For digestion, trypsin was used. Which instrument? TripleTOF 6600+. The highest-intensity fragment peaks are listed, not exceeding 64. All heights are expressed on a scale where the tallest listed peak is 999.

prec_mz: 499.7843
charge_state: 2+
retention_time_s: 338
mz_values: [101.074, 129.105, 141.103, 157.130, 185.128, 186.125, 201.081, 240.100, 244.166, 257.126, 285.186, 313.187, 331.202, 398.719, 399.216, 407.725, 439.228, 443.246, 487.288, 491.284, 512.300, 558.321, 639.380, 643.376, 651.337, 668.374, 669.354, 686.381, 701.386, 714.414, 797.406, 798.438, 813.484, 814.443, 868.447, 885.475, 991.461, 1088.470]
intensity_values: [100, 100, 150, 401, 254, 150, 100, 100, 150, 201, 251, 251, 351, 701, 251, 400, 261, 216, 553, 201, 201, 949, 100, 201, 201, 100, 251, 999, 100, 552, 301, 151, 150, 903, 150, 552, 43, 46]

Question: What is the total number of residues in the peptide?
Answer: Number of residues: 10.

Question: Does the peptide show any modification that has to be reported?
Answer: No, none to report.

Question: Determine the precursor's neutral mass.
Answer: The calculation (m/z − 1.00728) × 2 returns 997.554 Da.

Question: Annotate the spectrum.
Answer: {"y2": 244.166, "y3": 331.202, "y5": 487.288, "y6": 558.321, "y7": 686.381, "y8": 814.443, "y8²⁺": 407.725, "y9": 885.475, "y9²⁺": 443.246, "b2": 185.128, "b3": 313.187, "b7": 668.374, "y7-NH3": 669.354, "y8-NH3": 797.406, "y8-H2O²⁺": 398.719, "y8-NH3²⁺": 399.216, "y9-NH3": 868.447, "b7-NH3": 651.337, "internal QQ": 257.126}

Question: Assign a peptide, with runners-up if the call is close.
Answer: LAQQAGVSPK (prob. 99%)